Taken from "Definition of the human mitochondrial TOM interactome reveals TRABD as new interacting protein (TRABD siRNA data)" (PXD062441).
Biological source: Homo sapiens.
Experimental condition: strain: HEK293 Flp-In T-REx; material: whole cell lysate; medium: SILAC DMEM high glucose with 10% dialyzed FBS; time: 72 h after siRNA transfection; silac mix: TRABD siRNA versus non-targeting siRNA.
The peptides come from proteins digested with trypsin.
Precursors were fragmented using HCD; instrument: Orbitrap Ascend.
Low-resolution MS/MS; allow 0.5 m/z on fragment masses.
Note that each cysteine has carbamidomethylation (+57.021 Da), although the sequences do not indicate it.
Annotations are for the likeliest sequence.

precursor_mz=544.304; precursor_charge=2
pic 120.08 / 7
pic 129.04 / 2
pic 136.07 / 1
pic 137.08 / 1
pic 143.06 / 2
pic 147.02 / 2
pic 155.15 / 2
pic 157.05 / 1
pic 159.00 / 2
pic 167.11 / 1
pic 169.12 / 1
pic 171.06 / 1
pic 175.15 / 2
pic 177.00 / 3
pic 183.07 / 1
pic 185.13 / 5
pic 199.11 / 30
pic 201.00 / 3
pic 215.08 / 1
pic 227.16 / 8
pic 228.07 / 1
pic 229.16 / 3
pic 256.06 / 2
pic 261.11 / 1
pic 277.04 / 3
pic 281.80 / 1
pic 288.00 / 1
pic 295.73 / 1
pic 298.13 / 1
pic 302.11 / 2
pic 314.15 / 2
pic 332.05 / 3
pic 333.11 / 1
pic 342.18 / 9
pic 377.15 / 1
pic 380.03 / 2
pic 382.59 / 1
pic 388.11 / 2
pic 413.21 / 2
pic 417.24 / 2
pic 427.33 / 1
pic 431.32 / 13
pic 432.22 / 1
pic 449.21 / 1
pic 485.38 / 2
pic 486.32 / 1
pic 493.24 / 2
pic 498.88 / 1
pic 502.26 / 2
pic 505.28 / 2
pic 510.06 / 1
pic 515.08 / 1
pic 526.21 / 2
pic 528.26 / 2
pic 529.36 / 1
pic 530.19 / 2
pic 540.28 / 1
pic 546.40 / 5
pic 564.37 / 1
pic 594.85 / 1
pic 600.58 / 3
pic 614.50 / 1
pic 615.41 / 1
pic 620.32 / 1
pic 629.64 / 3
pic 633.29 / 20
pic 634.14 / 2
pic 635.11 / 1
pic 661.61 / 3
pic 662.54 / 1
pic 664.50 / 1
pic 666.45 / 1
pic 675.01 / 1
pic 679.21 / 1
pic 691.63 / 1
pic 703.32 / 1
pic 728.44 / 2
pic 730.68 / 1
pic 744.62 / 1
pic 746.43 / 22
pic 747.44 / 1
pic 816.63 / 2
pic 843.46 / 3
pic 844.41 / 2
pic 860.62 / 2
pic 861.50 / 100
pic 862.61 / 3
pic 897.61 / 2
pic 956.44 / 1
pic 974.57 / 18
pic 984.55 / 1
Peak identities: y1 = 185.13 | y3 = 431.32 | y4 = 546.40 | y5 = 633.29 | y6 = 746.43 | y7 = 861.50 | y8 = 974.57 | b2 = 227.16 | b3 = 342.18 | y3-H2O = 413.21 | y7-H2O = 843.46 | a2 = 199.11 | imm. F = 120.08 | y3 isotope = 432.22 | y5 isotope = 634.14 | y6 isotope = 747.44 | y7 isotope = 862.61
Putative peptide: IIDISDVFR(+10)
Match confidence: near certain
Modifications: a heavy SILAC label on R9 | Calculated monoisotopic mass: 1086.5949 Da | Intensity explained: 67% | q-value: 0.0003 | Source protein: Aspartate--tRNA ligase, mitochondrial (DARS2, Q6PI48) | Measured neutral mass: 1086.593 Da